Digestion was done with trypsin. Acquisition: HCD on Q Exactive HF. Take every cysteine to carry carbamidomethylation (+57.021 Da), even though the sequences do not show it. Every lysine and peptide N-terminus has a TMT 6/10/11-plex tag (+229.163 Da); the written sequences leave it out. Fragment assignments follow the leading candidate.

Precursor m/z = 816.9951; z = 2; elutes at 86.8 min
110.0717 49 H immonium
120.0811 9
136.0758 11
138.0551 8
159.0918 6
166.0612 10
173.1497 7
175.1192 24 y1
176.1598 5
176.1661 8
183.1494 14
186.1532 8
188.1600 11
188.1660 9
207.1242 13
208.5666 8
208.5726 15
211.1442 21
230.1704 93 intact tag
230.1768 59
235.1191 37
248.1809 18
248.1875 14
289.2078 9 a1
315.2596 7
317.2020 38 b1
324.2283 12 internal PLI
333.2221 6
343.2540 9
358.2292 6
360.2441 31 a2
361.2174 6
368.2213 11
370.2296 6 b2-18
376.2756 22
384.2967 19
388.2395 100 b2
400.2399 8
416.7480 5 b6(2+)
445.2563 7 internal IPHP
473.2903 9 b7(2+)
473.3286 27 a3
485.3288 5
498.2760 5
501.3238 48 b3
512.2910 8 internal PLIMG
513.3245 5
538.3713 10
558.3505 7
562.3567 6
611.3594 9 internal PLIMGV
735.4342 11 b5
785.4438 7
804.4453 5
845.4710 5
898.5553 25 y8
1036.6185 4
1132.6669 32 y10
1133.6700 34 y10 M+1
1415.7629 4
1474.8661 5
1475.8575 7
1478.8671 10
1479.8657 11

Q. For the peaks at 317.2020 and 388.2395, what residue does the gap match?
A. A gap of 71.0375 fits alanine (A), residue mass 71.0371.

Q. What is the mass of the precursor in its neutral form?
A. By the relation M = (m/z − 1.00728) × 2, M is 1631.976 Da.

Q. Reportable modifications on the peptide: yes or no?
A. None.

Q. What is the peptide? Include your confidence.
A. SAIPHPLIMGVIR
Reliability: 99%

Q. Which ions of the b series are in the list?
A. b1, b2, b3, b5, b6 and b7.

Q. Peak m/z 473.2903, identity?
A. The signal at m/z 473.2903 is annotated b7(2+): the first 7 residues (SAIPHPL), charge 2+.